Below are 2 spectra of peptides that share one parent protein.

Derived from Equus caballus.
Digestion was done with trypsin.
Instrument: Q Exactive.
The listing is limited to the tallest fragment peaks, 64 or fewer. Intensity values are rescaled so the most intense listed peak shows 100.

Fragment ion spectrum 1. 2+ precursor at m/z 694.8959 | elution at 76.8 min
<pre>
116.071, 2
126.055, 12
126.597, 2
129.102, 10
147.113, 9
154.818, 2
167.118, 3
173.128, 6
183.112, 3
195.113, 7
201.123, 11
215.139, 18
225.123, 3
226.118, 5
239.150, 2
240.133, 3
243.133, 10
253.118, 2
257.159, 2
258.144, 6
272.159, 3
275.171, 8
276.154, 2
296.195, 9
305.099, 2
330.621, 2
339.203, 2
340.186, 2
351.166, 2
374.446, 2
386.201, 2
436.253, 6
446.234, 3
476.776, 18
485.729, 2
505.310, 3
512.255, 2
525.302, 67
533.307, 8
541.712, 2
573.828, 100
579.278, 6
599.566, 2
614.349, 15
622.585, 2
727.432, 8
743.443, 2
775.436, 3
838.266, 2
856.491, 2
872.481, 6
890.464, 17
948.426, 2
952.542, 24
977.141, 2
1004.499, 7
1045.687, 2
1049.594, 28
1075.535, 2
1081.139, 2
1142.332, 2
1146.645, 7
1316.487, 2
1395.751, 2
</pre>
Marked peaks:
147.113	y1 +K
275.171	y2 +Q
614.349	y5 +PLE
727.432	y6 +L
952.542	y8 +PQ
476.776	y8^2
1049.594	y9 +P
525.302	y9^2
1146.645	y10 +P
573.828	y10^2
243.133	b2 +EL
340.186	b3 +P
775.436	b7
872.481	b8 +P
129.102	y1-H2O
257.159	y2-H2O
258.144	y2-NH3
386.201	y3-H2O
225.123	b2-H2O
215.139	a2
167.118	internal PP-CO
195.113	internal PP
226.118	internal PQ
339.203	internal PQL
436.253	internal PPQL
533.307	internal PPPQL
Matches:
1) ELPPPQLPLEQK	confident

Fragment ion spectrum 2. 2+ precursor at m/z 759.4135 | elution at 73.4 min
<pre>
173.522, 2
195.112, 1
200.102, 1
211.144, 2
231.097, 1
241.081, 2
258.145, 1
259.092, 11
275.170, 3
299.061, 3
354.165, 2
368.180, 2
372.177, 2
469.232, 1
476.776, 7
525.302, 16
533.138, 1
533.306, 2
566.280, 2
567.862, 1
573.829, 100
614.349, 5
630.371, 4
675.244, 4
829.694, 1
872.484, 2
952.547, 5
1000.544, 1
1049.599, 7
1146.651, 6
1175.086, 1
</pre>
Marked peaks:
275.170	y2 +QK
614.349	y5 +PLE
952.547	y8 +PQL
476.776	y8^2
1049.599	y9 +P
525.302	y9^2
1146.651	y10 +P
573.829	y10^2
630.371	y11^2 +L
259.092	b2 +EE
372.177	b3 +L
469.232	b4 +P
566.280	b5 +P
258.145	y2-NH3
241.081	b2-H2O
354.165	b3-H2O
231.097	a2
195.112	internal PP
211.144	internal LP
533.306	internal PPPQL
Matches:
1) EELPPPQLPLEQK	confident

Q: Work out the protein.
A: Extracellular matrix protein 1 (ECM1, F6QYS3).

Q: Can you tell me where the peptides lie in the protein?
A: EELPPPQLPLEQK (118-130), ELPPPQLPLEQK (119-130).

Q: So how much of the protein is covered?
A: Coverage: 13 of 562 residues, 2%.